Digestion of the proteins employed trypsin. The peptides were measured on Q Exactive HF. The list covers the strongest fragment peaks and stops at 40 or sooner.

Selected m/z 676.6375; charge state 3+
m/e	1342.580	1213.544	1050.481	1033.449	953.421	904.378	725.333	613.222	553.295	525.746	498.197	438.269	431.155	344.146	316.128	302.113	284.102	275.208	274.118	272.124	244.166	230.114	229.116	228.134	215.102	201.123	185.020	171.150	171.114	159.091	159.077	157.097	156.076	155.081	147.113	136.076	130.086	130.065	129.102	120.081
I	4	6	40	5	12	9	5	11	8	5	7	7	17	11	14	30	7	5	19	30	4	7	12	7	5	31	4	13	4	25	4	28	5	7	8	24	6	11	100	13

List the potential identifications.
GVDIDWEYPGGNGDDYKK 99%

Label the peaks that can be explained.
147.113	y1
275.208	y2
438.269	y3
553.295	y4
725.333	y6
953.421	y9
1050.481	y10
525.746	y10++
1213.544	y11
1342.580	y12
157.097	b2
272.124	b3
130.086	y1-NH3
1033.449	y10-NH3
129.102	a2
155.081	int(PG)
201.123	int(DI-CO)
215.102	int(VD)
229.116	int(DI)
274.118	int(DW-CO)
302.113	int(DW)
316.128	int(WE)
344.146	int(DID)
431.155	int(DWE)
136.076	immonium Y
159.091	immonium W

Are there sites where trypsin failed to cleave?
1 altogether: after K17.

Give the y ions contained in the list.
y1, y2, y3, y4, y6, y9, y10, y11 and y12.

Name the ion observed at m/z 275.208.
What appears at m/z 275.208 is y2, namely the last 2 residues (KK), charge 1+.

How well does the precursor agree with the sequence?
Computed m/z 676.6376, giving -0.1 ppm error.